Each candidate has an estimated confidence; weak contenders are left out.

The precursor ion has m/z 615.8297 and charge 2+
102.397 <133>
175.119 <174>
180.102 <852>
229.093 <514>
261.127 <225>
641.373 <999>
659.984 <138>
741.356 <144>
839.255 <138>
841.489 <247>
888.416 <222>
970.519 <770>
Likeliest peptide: IM(ox)ESLPQIQR
Estimated probability: 90%
Also possible: none found
Mods: oxidation on M2 | Precursor mass error: +0.8 ppm | Share of listed intensity explained: 36% | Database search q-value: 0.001 | Organism: Homo sapiens | Observed mass: 1229.645 Da | Stretches of unproven order: I1-M2, S4-L5, P6-Q9
What each peak is: y1 = 175.12 | b2 = 261.13 | y5 = 641.37 | y7 = 841.49

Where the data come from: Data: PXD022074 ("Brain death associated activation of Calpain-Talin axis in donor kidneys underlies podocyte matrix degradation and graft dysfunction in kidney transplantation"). The biological material was derived from Homo sapiens. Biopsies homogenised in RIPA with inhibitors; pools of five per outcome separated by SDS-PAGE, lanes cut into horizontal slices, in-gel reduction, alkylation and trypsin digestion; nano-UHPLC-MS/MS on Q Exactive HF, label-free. Conditions of this sample: run type: fraction series; material: kidney cortex biopsy, pooled; fraction: gel slice 02. Digestion protease: trypsin. The instrument used was Q Exactive HF.